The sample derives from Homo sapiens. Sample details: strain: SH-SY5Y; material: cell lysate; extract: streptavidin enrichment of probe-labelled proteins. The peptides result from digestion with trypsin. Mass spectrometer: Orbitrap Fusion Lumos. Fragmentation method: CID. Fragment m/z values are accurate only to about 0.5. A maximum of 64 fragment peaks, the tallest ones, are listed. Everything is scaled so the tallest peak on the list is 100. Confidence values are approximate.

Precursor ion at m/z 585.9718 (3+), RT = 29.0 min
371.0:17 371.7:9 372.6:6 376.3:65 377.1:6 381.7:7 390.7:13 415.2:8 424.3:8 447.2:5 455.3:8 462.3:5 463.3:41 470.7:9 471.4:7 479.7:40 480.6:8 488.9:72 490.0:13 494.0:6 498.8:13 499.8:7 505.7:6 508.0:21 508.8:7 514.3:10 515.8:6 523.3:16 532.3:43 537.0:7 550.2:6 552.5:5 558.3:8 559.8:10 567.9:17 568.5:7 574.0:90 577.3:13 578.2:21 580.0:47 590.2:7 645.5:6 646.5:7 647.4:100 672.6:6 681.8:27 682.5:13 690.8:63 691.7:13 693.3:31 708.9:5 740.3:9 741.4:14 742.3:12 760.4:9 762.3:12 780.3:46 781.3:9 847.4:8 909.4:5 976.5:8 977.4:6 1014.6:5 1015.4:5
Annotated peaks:
y1 +K[+229.1629] 376.3
y2 +S 463.3
y3 +D 578.2
y4 +D 693.3
y5 +S 780.3
y5 2+ 390.7
y6 +E 909.4
y6 2+ 455.3
y7 2+ +S 498.8
b3 +K[+229.1629]SL 558.3
b4 +S 645.5
b5 +D 760.4
b6 +S 847.4
b6 2+ 424.3
b7 +E 976.5
b7 2+ 488.9
b8 2+ +S 532.3
b10 2+ +DD 647.4
b11 2+ +S 690.8
b6-H2O 2+ 415.2
b7-H2O 2+ 479.7
b8-H2O 2+ 523.3
b11-H2O 2+ 681.8
prec-H2O 3+ 580.0
y1 isotope 377.1
y5 isotope 781.3
b7 isotope 977.4
Best match: K[+229.1629]SLSDSESDDSK[+229.1629]
Assignment confidence: tentative
Also possible: [+229.1629]-KSLSDSESDDSK[+229.1629] (tentative)
The fragments leave the site open.
Protein match: Chromobox protein homolog 3 (CBX3, Q13185)
Location: 92-103
Organism: Homo sapiens